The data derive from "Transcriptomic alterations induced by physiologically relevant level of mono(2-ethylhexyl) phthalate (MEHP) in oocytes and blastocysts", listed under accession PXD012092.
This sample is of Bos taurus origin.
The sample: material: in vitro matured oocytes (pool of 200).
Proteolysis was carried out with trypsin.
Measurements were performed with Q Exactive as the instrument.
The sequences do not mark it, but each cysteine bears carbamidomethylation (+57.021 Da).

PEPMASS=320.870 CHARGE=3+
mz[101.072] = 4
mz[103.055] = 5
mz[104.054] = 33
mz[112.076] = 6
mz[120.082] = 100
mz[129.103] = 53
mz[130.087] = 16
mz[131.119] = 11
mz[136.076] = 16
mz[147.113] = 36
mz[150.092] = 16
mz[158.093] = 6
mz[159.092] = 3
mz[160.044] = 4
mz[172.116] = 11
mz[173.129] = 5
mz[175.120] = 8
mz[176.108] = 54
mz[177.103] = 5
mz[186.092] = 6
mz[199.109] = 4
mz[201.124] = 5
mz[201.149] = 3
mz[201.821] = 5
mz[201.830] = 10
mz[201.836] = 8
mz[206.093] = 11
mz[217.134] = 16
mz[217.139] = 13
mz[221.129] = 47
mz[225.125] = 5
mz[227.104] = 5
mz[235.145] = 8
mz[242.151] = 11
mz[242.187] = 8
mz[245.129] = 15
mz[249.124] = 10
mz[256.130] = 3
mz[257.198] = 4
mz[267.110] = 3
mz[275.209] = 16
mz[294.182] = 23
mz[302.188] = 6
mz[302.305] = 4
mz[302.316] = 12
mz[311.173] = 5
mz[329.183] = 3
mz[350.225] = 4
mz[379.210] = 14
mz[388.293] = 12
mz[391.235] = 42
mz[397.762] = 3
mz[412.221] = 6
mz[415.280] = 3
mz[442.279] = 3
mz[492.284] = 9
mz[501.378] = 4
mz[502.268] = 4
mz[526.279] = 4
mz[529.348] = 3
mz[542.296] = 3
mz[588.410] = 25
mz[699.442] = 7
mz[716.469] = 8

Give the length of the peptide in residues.
It contains 8 residues.

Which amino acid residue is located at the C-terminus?
The residue is lysine (K).

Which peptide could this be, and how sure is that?
MLQSLIKK, 99%

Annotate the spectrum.
101.072: immonium Q | 104.054: immonium M | 129.103: y1-H2O+ | 130.087: y1-NH3+ | 147.113: y1+ | 217.139: a2+ | 257.198: y2-H2O+ | 275.209: y2+ | 311.173: internal-LQS-H2O | 329.183: internal-LQS | 350.225: y6-NH3++ | 388.293: y3+ | 415.280: y7++ | 501.378: y4+ | 588.410: y5+ | 699.442: y6-NH3+ | 716.469: y6+

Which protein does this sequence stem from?
ATP synthase F(0) complex subunit j, mitochondrial (ATP5MJ, P14790), residues 1 to 8; number of other genes with the same peptide: 1.